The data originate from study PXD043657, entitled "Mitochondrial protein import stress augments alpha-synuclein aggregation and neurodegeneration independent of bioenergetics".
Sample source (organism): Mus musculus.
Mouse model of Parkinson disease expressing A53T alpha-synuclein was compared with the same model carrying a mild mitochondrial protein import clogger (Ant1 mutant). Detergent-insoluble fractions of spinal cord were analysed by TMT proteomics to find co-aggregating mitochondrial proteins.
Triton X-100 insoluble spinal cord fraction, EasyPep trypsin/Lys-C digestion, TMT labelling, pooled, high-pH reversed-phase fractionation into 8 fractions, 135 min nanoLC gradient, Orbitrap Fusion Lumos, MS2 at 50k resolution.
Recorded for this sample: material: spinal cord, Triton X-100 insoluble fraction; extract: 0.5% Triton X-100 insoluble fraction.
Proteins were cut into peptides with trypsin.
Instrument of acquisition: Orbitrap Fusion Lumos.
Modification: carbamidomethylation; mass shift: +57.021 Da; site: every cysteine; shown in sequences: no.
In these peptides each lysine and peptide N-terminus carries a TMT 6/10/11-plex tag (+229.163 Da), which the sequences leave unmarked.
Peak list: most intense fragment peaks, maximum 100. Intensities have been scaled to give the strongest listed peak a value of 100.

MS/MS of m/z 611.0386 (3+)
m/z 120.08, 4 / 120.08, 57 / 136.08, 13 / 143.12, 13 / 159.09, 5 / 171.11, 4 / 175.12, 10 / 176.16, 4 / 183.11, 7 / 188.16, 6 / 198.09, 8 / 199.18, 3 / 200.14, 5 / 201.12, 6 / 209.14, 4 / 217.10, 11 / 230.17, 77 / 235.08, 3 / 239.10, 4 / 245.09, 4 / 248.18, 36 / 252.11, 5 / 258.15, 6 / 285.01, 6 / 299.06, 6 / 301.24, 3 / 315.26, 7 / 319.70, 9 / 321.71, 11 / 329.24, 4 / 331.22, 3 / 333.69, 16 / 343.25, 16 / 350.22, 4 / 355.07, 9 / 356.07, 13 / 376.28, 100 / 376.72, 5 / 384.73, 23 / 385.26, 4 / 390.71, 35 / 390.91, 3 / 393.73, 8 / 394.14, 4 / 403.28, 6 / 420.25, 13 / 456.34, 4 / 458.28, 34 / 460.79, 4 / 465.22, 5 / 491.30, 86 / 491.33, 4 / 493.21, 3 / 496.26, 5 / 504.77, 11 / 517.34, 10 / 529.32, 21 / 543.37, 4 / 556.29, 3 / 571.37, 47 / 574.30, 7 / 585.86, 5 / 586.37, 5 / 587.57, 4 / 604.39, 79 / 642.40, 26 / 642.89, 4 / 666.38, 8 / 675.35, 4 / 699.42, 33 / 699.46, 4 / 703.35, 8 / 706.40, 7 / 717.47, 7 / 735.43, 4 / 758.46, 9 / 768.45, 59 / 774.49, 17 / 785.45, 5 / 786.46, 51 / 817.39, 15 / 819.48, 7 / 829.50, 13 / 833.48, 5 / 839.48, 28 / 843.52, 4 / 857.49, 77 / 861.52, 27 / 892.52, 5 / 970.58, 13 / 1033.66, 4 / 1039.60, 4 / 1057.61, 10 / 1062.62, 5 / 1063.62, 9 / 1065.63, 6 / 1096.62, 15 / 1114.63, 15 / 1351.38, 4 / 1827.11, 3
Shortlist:
* IDLAGSALSGILDK, 99%
PTMs: only the fixed ones
Calculated mass: 1830.0868 Da
Precursor error: +3.9 ppm
Matched intensity: 62%
Bonds covered: 13 of 13
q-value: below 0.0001
Measured neutral mass: 1830.094 Da
Residues whose order the peaks leave open: none
What each peak is:
143.12	internal GI-28
171.11	internal GI
183.11	internal LS-18
201.12	internal LS
230.17	whole tag
258.15	internal LSG
315.26	a1
343.25	b1
376.28	y1
458.28	b2
491.30	y2
543.37	a3
571.37	b3
586.37	y3-18
604.39	y3
642.40	b4
699.42	b5
699.46	y4-18
717.47	y4
758.46	a6
768.45	b6-18
774.49	y5
786.46	b6
829.50	a7
839.48	b7-18
843.52	y6-18
857.49	b7
861.52	y6
970.58	b8
1039.60	b9-18
1057.61	b9
1096.62	b10-18
1114.63	b10